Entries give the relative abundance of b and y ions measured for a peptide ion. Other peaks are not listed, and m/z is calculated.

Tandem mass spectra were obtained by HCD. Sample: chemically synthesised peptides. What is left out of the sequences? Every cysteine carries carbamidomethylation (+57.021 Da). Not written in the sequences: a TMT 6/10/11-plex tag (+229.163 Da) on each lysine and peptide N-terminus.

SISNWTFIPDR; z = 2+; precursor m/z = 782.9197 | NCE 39
175.119 (10000) "y1"
290.146 (274) "y2"
317.202 (4385) "b1"
387.199 (5068) "y3"
430.286 (2329) "b2"
500.283 (959) "y4"
517.318 (1644) "b3"
631.361 (3972) "b4"
647.351 (959) "y5"
748.399 (1233) "y6"
817.441 (2192) "b5"
918.488 (3835) "b6"
934.478 (822) "y7"
1048.521 (1370) "y8"
1065.557 (3152) "b7"
1135.553 (2192) "y9"
1178.641 (1506) "b8"
1248.637 (1096) "y10"
1390.720 (822) "b10"

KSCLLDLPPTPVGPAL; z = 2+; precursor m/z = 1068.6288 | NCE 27
203.139 (200) "y2"
300.192 (2500) "y3"
357.213 (3000) "y4"
456.282 (200) "y5"
553.334 (10000) "y6"
587.428 (500) "b1"
654.382 (200) "y7"
674.460 (100) "b2"
693.415 (2500) "b8^2+"
741.941 (200) "b9^2+"
751.435 (700) "y8"
792.465 (3201) "b10^2+"
834.491 (100) "b3"
840.992 (300) "b11^2+"
848.488 (9902) "y9"
890.526 (3000) "b12^2+"
919.036 (1899) "b13^2+"
947.575 (400) "b4"
961.572 (1000) "y10"
967.563 (100) "b14^2+"
1003.081 (800) "b15^2+"
1060.659 (1400) "b5"
1175.686 (4500) "b6"
1288.770 (7900) "b7"
1385.823 (400) "b8"
1583.923 (1300) "b10"
1780.044 (200) "b12"

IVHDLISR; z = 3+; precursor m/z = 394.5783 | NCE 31
175.119 (2500) "y1"
262.151 (1600) "y2"
290.194 (3401) "b3^2+"
343.254 (4700) "b1"
347.708 (6099) "b4^2+"
370.706 (1000) "y6^2+"
375.235 (3101) "y3"
404.250 (500) "b5^2+"
420.240 (200) "y7^2+"
442.323 (10000) "b2"
488.319 (4199) "y4"
579.382 (400) "b3"
603.346 (5698) "y5"
694.409 (600) "b4"
740.405 (400) "y6"
839.473 (300) "y7"

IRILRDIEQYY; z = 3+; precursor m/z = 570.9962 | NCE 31
182.081 (3401) "y1"
250.181 (400) "b2^2+"
343.254 (1899) "b1"
345.145 (1801) "y2"
441.316 (500) "b5^2+"
473.203 (300) "y3"
498.829 (5698) "b6^2+"
555.371 (400) "b7^2+"
619.893 (5200) "b8^2+"
683.922 (10000) "b9^2+"
715.330 (200) "y5"
765.454 (3301) "b10^2+"
1099.542 (200) "y8"

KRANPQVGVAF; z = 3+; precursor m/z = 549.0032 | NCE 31
166.086 (2300) "y1"
237.123 (1300) "y2"
464.808 (200) "b4^2+"
577.364 (1400) "b6^2+"
626.898 (900) "b7^2+"
655.409 (10000) "b8^2+"
704.943 (7300) "b9^2+"
740.462 (3601) "b10^2+"

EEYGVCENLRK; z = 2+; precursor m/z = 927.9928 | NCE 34
359.213 (8301) "b1"
376.276 (9600) "y1"
488.255 (10000) "b2"
532.377 (1000) "y2"
645.461 (1700) "y3"
651.319 (3999) "b3"
684.369 (1200) "y9^2+"
708.340 (5698) "b4"
740.359 (1100) "b10^2+"
748.890 (2000) "y10^2+"
759.504 (4399) "y4"
807.409 (4099) "b5"
888.546 (1200) "y5"
967.439 (1600) "b6"
1048.577 (2700) "y6"
1096.482 (2900) "b7"
1147.646 (1100) "y7"
1204.667 (4600) "y8"
1210.525 (3101) "b8"
1323.609 (2100) "b9"
1367.730 (5298) "y9"
1479.710 (1801) "b10"
1496.773 (3899) "y10"

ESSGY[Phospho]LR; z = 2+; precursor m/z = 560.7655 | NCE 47
175.119 (10000) "y1"
288.203 (800) "y2"
359.213 (2600) "b1"
446.245 (700) "b2"
533.277 (1700) "b3"
588.254 (600) "y4"
590.298 (6201) "b4"
675.286 (600) "y5"
762.318 (2000) "y6"
833.328 (900) "b5"
946.412 (700) "b6"

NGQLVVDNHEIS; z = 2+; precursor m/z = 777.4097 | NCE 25
110.071 (400) "immonium H"
485.235 (300) "y4"
529.293 (200) "b3"
599.278 (500) "y5"
603.825 (1899) "b9^2+"
642.377 (300) "b4"
668.346 (10000) "b10^2+"
714.305 (300) "y6"
724.888 (6699) "b11^2+"
741.446 (600) "b5"
813.374 (200) "y7"
840.514 (600) "b6"
955.541 (800) "b7"
1069.584 (700) "b8"

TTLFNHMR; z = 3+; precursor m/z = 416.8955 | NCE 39
175.119 (4199) "y1"
222.113 (1400) "y3^2+"
279.134 (200) "y4^2+"
306.159 (3301) "y2"
331.218 (3301) "b1"
432.266 (10000) "b2"
443.218 (2200) "y3"
545.350 (3899) "b3"
557.261 (2700) "y4"
692.418 (800) "b4"
704.330 (1400) "y5"
806.461 (300) "b5"
817.414 (200) "y6"

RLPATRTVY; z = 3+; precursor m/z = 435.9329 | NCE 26
182.081 (10000) "y1"
193.639 (6602) "b1^2+"
250.181 (3000) "b2^2+"
281.150 (500) "y2"
298.708 (300) "b3^2+"
334.226 (900) "b4^2+"
384.750 (500) "b5^2+"
386.271 (800) "b1"
404.222 (2200) "y7^2+"
460.764 (200) "y8^2+"
462.801 (300) "b6^2+"
513.325 (100) "b7^2+"
538.298 (400) "y4"
562.859 (300) "b8^2+"
639.346 (2000) "y5"
710.383 (1500) "y6"
807.436 (3701) "y7"
920.520 (600) "y8"

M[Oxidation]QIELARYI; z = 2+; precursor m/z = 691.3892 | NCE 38
132.102 (920) "y1"
295.165 (5630) "y2"
377.206 (1954) "b1"
451.266 (1724) "y3"
505.264 (1954) "b2"
522.303 (3103) "y4"
544.310 (3447) "b7^2+"
618.348 (2069) "b3"
625.842 (804) "b8^2+"
635.388 (10000) "y5"
747.391 (4253) "b4"
764.430 (3679) "y6"
860.475 (2069) "b5"
877.514 (3447) "y7"
931.512 (1494) "b6"
1005.573 (6206) "y8"

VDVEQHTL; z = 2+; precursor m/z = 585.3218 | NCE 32
132.102 (100) "y1"
233.150 (1100) "y2"
329.239 (400) "b1"
370.208 (1400) "y3"
444.266 (1600) "b2"
469.251 (5498) "b6^2+"
498.267 (1200) "y4"
519.775 (7100) "b7^2+"
543.334 (1400) "b3"
672.377 (4299) "b4"
726.378 (200) "y6"
800.435 (10000) "b5"
937.494 (600) "b6"

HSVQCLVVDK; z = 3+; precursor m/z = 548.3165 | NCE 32
277.168 (300) "b3^2+"
295.689 (100) "y3^2+"
341.198 (3501) "b4^2+"
367.229 (600) "b1"
376.276 (3899) "y1"
421.213 (9102) "b5^2+"
454.261 (700) "b2"
477.755 (2600) "b6^2+"
491.303 (6001) "y2"
527.289 (500) "b7^2+"
553.330 (2400) "b3"
590.371 (10000) "y3"
681.388 (2900) "b4"
689.440 (4800) "y4"
802.524 (800) "y5"
841.419 (1600) "b5"
954.503 (1200) "b6"
962.554 (500) "y6"
1053.571 (400) "b7"

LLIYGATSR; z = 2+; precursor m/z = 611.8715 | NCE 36
175.119 (5698) "y1"
262.151 (600) "y2"
343.254 (7998) "b1"
363.199 (300) "y3"
434.236 (200) "y4"
456.338 (7998) "b2"
491.257 (2300) "y5"
569.422 (7500) "b3"
654.321 (5298) "y6"
732.486 (2800) "b4"
767.405 (5498) "y7"
789.507 (5098) "b5"
860.544 (4500) "b6"
880.489 (10000) "y8"
961.592 (1801) "b7"